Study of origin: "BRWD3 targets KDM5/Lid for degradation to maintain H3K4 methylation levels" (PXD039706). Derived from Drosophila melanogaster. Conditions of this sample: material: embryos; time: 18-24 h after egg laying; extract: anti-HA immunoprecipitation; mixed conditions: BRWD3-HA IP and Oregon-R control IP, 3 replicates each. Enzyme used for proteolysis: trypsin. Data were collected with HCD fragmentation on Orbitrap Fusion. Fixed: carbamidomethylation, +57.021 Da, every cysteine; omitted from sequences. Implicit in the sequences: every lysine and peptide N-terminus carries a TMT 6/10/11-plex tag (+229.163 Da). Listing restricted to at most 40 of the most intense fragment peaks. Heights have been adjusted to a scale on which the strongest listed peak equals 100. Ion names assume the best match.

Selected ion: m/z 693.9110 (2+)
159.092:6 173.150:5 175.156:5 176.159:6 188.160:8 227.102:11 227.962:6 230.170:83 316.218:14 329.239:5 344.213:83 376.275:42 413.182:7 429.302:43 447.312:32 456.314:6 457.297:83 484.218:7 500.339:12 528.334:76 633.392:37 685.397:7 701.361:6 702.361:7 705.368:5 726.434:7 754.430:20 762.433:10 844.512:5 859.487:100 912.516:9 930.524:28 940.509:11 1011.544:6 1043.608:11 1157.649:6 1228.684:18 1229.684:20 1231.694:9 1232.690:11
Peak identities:
376.275 y1
447.312 y2
633.392 y3
762.433 y4
859.487 y5
930.524 y6
1043.608 y7
344.213 b1
457.297 b2
528.334 b3
754.430 b5
940.509 b6
1011.544 b7
912.516 y6-H2O
316.218 a1
429.302 a2
500.339 a3
726.434 a5
685.397 parent-NH3++
227.102 int. PE
413.182 int. PEW
484.218 int. APEW
159.092 imm(W)
230.170 cleaved tag
Peptide: NLAPEWAK
Reliability: 99%
Chemical formula: C59[13C]8H105N13[15N]2O16
Mass error: +0.1 ppm
Share of listed intensity explained: 85%
From protein: Protein disulfide-isomerase A6 homolog (CaBP1, Q9V438)
Location: 191-198
Order not fixed by the main ion series: none